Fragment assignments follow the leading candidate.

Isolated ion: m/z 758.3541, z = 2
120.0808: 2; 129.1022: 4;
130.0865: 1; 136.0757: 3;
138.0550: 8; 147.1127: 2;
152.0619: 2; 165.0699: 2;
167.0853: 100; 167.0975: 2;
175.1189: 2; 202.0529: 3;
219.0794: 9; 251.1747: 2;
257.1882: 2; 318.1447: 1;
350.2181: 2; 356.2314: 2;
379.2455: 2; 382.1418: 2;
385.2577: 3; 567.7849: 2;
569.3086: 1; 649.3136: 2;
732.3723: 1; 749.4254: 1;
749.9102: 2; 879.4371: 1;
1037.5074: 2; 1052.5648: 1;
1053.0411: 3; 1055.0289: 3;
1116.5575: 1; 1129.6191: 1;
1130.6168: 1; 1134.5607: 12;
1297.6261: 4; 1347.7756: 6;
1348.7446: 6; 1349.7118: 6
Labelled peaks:
m/z 147.1127: y1 +K
m/z 569.3086: y4 +FQF
m/z 732.3723: y5 +Y
m/z 879.4371: y6 +F
m/z 1037.5074: y8 +GT
m/z 1134.5607: y9 +P
m/z 567.7849: y9 2+
m/z 1297.6261: y10 +Y
m/z 649.3136: y10 2+
m/z 219.0794: b2 +AM[+15.9949]
m/z 382.1418: b3 +Y
m/z 129.1022: y1-H2O
m/z 130.0865: y1-NH3
m/z 1116.5575: y9-H2O
m/z 318.1447: b3-CH4SO
m/z 120.0808: immonium F
m/z 136.0757: immonium Y
First choice: AM[+15.9949]YPGTFYFQFK
Certainty: confident, 99%
Modifications: oxidation on M2
Chemical formula: C75H98N14O18S
Theoretical neutral mass: 1514.6904 Da
Precursor mass error: +2.1 ppm
Share of listed intensity explained: 24%
Bond coverage: 7 of 11
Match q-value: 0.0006

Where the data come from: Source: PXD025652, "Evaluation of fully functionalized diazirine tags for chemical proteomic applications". Sample: Homo sapiens. Enzymatic digestion was performed using trypsin. Note that the data were acquired on Orbitrap Fusion Lumos with HCD fragmentation.